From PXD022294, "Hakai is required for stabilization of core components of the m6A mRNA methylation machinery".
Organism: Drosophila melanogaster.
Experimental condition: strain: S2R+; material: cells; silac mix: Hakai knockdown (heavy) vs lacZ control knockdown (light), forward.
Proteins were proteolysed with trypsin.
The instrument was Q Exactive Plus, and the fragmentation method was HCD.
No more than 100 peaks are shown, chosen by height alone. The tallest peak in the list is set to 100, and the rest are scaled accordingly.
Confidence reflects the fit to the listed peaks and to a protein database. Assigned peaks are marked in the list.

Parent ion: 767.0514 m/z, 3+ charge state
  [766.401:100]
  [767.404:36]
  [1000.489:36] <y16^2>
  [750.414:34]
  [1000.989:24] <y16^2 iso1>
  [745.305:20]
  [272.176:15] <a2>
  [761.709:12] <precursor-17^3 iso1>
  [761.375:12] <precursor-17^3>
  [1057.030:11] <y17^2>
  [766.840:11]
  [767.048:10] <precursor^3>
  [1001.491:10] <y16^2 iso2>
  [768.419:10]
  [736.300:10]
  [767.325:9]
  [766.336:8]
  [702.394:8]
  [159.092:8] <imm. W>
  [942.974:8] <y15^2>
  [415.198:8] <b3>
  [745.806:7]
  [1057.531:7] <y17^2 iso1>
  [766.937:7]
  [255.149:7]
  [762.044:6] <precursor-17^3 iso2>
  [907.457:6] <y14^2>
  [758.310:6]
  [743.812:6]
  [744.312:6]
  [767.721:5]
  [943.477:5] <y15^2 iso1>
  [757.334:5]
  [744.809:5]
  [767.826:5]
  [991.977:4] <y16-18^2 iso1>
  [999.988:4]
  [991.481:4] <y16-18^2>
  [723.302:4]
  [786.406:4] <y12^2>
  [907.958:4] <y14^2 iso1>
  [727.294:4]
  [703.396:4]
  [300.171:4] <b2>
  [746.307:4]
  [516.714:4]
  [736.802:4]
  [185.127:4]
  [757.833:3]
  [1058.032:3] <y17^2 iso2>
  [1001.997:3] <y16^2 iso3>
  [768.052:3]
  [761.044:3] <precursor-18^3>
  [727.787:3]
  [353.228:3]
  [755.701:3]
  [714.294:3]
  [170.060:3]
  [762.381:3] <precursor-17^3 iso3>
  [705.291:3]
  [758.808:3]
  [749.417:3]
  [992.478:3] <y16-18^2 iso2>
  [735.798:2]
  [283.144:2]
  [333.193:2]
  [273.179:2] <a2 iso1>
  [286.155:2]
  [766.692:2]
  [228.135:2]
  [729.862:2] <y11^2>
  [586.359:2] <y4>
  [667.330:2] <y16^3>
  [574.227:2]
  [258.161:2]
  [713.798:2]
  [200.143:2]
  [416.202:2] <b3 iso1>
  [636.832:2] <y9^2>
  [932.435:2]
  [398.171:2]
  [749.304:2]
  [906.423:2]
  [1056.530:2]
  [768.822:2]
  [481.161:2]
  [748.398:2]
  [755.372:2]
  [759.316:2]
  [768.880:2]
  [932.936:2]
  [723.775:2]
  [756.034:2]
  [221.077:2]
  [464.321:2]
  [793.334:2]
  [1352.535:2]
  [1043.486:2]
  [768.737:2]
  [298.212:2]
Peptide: WLDANQLADK(+8)EEYEHR(+10)QK(+8) - secure
Explained intensity: 35%; Cleavages seen: 8 of 17; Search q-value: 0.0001; Source protein: Heat shock 70 kDa protein cognate 4 (Hsc70-4, P11147); Position in protein: 580-597; Measured neutral mass: 2298.132 Da; Order taken from the database: N5-Q6, A8-D9, K10-E14, H15-K18